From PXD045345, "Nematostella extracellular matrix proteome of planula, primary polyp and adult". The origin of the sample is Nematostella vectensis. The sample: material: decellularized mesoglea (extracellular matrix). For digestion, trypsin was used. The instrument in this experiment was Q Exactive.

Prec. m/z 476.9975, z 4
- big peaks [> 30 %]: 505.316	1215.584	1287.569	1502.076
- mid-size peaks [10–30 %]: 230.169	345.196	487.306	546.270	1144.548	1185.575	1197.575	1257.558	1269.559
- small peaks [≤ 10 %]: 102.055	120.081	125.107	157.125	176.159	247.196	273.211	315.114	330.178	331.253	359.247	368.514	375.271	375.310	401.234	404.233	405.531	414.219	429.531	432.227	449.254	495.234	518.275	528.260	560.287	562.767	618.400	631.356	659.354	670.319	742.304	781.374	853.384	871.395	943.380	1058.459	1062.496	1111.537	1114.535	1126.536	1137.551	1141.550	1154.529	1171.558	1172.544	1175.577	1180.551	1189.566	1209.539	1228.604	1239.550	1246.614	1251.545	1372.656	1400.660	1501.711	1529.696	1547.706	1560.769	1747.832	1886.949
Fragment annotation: 102.055 = Imm-E, 120.081 = Imm-F, 230.169 = whole tag, 345.196 = b1, 359.247 = y1-NH3, 404.233 = a2, 414.219 = b2-H2O, 432.227 = b2, 487.306 = y2-H2O, 505.316 = y2, 518.275 = a3, 528.260 = b3-H2O, 546.270 = b3, 618.400 = y3, 631.356 = a4, 659.354 = b4, 1062.496 = y7, 1175.577 = y8, 1228.604 = y9-H2O, 1246.614 = y9, 1269.559 = b10-H2O, 1287.569 = b10, 1372.656 = a11, 1400.660 = b11, 1529.696 = b12, 1560.769 = y12
Best hit: (tmt)-DSNLALFGSDLEK(tmt) plus a calcium ion in place of two protons (+37.947 Da), site not determined - 90%
Neutral mass: 1903.961 Da